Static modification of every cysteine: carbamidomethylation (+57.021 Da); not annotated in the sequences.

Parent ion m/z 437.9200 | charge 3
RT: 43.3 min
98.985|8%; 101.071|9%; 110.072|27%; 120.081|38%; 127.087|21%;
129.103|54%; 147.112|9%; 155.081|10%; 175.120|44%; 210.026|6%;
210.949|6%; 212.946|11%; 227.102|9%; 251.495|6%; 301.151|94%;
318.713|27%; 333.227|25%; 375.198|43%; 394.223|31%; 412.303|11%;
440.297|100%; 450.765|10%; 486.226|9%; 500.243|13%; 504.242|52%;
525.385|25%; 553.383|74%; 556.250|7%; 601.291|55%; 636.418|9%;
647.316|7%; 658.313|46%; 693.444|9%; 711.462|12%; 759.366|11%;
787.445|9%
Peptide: RIVALTGPEAER
Conf.: almost certain
Also possible: none found
Mods: none
Elemental formula: C56H98N18O18
Precursor error: +5.7 ppm
Matched intensity: 70%
Protein match: Alanine--tRNA ligase, cytoplasmic (aars-2, O01541)
Species: Caenorhabditis elegans
Measured neutral mass: 1310.738 Da
Order not shown by the fragments: R1-A4, A10-E11
Fragment matches: y1 175.120 | y3 375.198 | y4 504.242 | y5 601.291 | y5++ 301.151 | y6 658.313 | y7 759.366 | b4 440.297 | b5 553.383 | b7 711.462 | y4-H2O 486.226 | b2-NH3++ 127.087 | b6-H2O 636.418 | b6-H2O++ 318.713 | b7-H2O 693.444 | a4 412.303 | a5 525.385 | internal GP 155.081 | internal PE 227.102

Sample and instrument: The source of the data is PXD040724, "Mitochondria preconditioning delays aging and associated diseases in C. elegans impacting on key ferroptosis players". Species: Caenorhabditis elegans. Conditions of this sample: material: whole worms; extract: tryptic digest of worm lysate. Proteolytic enzyme: trypsin. Measurements were performed with Q Exactive as the instrument.